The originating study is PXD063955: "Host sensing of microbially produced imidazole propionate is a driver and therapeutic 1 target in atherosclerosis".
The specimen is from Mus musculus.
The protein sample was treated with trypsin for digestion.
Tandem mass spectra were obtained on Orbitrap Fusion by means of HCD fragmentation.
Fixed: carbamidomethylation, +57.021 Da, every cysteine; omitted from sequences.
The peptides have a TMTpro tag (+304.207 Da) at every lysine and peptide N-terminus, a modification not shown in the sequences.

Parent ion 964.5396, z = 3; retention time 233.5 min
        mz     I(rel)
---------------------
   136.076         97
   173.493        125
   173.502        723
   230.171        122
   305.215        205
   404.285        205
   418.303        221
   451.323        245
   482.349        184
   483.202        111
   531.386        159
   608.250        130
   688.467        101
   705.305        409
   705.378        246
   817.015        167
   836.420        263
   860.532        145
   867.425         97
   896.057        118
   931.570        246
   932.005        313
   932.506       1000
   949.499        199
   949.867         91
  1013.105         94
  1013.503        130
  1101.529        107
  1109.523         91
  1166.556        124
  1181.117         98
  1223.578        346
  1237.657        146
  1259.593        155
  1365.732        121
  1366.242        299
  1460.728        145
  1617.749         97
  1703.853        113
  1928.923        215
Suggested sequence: IIKPTLTQESAAYIAEEYSR (very strong, 99%)
Molecular formula: C118[13C]14H213N27[15N]4O40 | Calculated mass: 2890.5937 Da | Intensity explained: 32% | Bonds covered: 10 of 19 | From protein: DNA replication licensing factor MCM3 (Mcm3, P25206) | Residues: 577-596 | Species: Mus musculus | Stretches of unproven order: P4-L6, Q8-E9, I14-R20
Annotation:
136.076,imm Y
305.215,intact tag
418.303,b(1)
482.349,b(3)++
531.386,b(2)
688.467,b(7)++
817.015,b(9)++
860.532,b(10)++
867.425,y(7)
896.057,b(11)++
931.570,b(12)++
1013.105,b(13)++
1101.529,y(9)
1181.117,y(18)++
1237.657,y(19)++
1259.593,y(11)
1617.749,y(14)
1928.923,y(17)